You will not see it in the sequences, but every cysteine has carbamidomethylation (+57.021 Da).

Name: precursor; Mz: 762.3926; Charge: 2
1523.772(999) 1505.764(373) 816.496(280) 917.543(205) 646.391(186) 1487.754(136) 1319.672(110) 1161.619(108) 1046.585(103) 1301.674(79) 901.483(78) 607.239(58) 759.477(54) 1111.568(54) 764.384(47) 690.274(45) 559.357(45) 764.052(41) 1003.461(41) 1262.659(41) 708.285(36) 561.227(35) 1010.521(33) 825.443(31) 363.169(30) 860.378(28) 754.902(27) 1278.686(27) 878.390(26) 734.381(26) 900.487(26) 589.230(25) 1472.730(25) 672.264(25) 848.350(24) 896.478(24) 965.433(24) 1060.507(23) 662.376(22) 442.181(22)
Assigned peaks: {"559.357": "y5+", "646.391": "y6+", "759.477": "y7+", "816.496": "y8+", "917.543": "y9+", "1046.585": "y10+", "1161.619": "y11+", "1262.659": "y12+", "1319.672": "y13+", "363.169": "b4+", "607.239": "b6+", "708.285": "b7+", "878.390": "b9+", "965.433": "b10+", "1301.674": "y13-H2O+", "589.230": "b6-H2O+", "690.274": "b7-H2O+", "860.378": "b9-H2O+", "1523.772": "p+"}
Sequence: GFGTDETGLSTALVR
Probability: 0.99
Modified residues: none
Backbone bonds with an ion: 9 of 14
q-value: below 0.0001
Residues whose order the peaks leave open: G1-F2, T11-R15

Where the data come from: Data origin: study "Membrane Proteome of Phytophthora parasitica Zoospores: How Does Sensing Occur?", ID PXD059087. Sample organism: Phytophthora nicotianae. Sample details: material: zoospore flagella membrane fraction; time: zoospore stage; medium: V8 liquid medium, then 2% water agar for 7 days, zoospores released in water; extract: membrane-enriched (Mem-PER), SDS-PAGE gel band in-gel tryptic digest. Cleaved with trypsin. The instrument used was timsTOF Pro.